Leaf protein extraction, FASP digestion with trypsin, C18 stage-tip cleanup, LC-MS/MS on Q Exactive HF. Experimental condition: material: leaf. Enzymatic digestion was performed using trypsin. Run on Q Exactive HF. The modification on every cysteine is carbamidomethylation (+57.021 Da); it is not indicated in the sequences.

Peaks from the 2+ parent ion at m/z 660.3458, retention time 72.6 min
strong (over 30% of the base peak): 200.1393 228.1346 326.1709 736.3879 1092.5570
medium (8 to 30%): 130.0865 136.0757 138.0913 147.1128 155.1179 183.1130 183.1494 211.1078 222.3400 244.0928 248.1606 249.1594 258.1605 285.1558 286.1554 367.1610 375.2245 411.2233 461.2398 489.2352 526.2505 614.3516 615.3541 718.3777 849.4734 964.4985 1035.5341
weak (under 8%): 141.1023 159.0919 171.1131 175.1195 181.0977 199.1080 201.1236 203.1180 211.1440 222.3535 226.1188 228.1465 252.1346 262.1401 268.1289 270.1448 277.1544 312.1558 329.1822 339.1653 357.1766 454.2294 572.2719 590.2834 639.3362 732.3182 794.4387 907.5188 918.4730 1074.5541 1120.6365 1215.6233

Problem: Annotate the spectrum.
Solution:
* 147.1128 = y1 +K
* 248.1606 = y2 +T
* 411.2233 = y3 +Y
* 526.2505 = y4 +D
* 639.3362 = y5 +I
* 736.3879 = y6 +P
* 849.4734 = y7 +L
* 964.4985 = y8 +D
* 1035.5341 = y9 +A
* 1092.5570 = y10 +G
* 228.1346 = b2 +NL
* 285.1558 = b3 +G
* 794.4387 = b8
* 130.0865 = y1-NH3
* 718.3777 = y6-H2O
* 1074.5541 = y10-H2O
* 211.1078 = b2-NH3
* 268.1289 = b3-NH3
* 339.1653 = b4-NH3
* 200.1393 = a2
* 171.1131 = internal LG
* 183.1494 = internal LP-CO
* 211.1440 = internal LP
* 244.0928 = internal GAD
* 326.1709 = internal DLP
* 357.1766 = internal LGAD
* 489.2352 = internal PIDY
* 590.2834 = internal PIDYT
* 136.0757 = immonium Y

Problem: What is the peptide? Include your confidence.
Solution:
* NLGADLPIDYTK (0.99)